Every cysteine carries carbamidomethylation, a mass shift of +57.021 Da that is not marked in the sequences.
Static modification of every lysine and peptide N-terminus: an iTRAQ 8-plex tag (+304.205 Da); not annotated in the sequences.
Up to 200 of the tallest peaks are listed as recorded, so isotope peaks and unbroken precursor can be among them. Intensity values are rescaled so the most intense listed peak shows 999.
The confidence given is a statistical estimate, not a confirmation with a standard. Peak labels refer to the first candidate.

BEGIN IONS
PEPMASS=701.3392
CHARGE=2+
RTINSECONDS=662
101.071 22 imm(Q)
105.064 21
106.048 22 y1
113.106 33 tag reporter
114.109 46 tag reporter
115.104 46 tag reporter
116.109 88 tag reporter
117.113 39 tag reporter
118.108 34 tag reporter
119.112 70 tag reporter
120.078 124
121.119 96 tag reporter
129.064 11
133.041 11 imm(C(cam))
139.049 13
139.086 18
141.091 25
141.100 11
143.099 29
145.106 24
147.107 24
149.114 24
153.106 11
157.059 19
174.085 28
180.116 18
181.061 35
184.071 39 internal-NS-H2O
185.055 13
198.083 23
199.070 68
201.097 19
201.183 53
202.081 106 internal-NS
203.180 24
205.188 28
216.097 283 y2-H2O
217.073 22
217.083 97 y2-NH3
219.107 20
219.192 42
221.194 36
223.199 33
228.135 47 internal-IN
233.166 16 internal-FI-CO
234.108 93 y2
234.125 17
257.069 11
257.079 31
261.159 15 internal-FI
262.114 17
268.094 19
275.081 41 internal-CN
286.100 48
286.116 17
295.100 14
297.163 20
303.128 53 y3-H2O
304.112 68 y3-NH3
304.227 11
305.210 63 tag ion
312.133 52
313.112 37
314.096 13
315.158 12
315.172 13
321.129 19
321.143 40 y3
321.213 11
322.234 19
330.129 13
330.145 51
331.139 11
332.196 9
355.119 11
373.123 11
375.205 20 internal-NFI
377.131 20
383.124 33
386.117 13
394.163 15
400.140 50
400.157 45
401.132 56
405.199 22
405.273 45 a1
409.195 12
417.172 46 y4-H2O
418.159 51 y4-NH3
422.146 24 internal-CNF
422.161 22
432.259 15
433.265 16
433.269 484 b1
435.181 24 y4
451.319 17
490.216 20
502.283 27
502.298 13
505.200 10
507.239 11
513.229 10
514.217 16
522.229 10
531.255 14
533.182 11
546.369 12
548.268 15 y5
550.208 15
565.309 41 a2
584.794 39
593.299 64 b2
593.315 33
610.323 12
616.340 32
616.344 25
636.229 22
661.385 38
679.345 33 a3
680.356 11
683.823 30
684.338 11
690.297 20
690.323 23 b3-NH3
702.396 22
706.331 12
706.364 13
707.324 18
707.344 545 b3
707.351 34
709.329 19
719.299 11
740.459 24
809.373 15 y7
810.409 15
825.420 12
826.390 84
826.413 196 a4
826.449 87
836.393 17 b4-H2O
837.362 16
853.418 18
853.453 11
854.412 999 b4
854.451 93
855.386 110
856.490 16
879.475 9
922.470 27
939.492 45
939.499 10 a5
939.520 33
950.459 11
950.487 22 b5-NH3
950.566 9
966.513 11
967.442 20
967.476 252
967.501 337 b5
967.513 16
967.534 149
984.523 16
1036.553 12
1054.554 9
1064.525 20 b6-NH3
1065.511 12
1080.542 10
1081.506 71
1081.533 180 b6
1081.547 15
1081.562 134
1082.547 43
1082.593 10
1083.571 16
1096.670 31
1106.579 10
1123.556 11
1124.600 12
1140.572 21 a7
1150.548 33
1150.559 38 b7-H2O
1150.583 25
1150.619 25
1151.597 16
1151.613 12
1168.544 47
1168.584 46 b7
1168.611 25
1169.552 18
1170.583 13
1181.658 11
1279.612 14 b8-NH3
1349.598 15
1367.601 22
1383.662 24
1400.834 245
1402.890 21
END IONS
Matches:
- QCNFINSQS (prob. 99%)
Mods: only the fixed ones | Monoisotopic mass: 1400.6661 Da | Explained intensity: 53% | Backbone bonds with an ion: 8 of 8 | Source protein: peroxidase (Ahy_A04g020868, A0A445DIV1) | Position in protein: 325-333 | Organism: Arachis hypogaea | Cleavage: one end was not made by the enzyme

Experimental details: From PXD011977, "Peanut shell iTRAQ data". Species: Arachis hypogaea. Sample conditions: run type: fraction series; material: shell; extract: high-pH reversed-phase peptide fraction; itraq channels: mixed treatment conditions. Proteins were cut into peptides with trypsin. Tandem mass spectra were obtained on TripleTOF 5600.